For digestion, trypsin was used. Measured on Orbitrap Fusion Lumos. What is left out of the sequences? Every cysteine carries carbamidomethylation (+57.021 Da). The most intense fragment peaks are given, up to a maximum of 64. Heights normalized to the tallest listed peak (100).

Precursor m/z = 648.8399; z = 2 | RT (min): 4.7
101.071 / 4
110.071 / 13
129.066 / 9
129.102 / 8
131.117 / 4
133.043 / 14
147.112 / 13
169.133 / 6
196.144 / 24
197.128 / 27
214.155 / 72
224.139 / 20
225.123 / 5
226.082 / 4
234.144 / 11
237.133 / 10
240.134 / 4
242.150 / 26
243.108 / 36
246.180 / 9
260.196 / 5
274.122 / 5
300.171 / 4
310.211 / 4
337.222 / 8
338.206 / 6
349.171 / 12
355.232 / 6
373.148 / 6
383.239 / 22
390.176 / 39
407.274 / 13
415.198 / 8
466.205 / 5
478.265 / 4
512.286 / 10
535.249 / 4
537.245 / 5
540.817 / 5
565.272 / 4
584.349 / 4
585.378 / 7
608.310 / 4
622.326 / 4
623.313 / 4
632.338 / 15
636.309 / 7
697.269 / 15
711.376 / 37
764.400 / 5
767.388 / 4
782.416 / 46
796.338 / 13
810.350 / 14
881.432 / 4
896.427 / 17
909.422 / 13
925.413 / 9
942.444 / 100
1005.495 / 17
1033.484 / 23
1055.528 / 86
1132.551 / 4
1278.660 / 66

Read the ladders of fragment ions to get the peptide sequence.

The precursor, m/z 648.8399 with charge state 2+, has neutral mass 1295.665 Da.

For the y series, read from the C-terminus and start from water plus a proton (19.018):
y1 147.112: +128.094 = K
y2 246.180: +99.068 = V
y3 383.239: +137.059 = H
y4 512.286: +129.047 = E
y6 711.376: +199.090 = possibly A + Q (order not shown)
y7 782.416: +71.040 = A
y8 942.444: +160.028 = C(+57.02)
y9 1055.528: +113.084 = L/I
End of the y ladder to MH+: 241.14 = possibly L/I + Q (order not shown)

The b ions, taken from the N-terminus, build up from a proton (1.007):
b2 242.150: +241.143 = possibly L/I + Q (order not shown)
b3 355.232: +113.082 = L/I

The steps fix [gap 241.143]LCA[gap 199.090]EHVK, where a mass stands for residues that they leave open. L is written for L/I.

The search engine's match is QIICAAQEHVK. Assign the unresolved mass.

241.143 Da is QI, whose residues add up to 241.143.
199.090 Da is AQ, whose residues add up to 199.096.
The whole peptide comes to 1295.666 Da, against 1295.665 measured.

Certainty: 0.99
Ion assignments:
| m/z | ion |
|---|---|
| 101.07 | a1 |
| 110.07 | Imm-H |
| 129.10 | y1-18 |
| 133.04 | Imm-C(cam) |
| 147.11 | y1 |
| 214.16 | a2 |
| 224.14 | b2-18 |
| 225.12 | b2-17 |
| 237.13 | int(HV) |
| 242.15 | b2 |
| 246.18 | y2 |
| 274.12 | int(IC) |
| 337.22 | b3-18 |
| 338.21 | b3-17 |
| 355.23 | b3 |
| 383.24 | y3 |
| 466.21 | int(AQEH) |
| 512.29 | y4 |
| 622.33 | y5-18 |
| 623.31 | y5-17 |
| 711.38 | y6 |
| 764.40 | y7-18 |
| 767.39 | b7-18 |
| 782.42 | y7 |
| 896.43 | b8-18 |
| 925.41 | y8-17 |
| 942.44 | y8 |
| 1033.48 | b9-18 |
| 1055.53 | y9 |
| 1132.55 | b10-18 |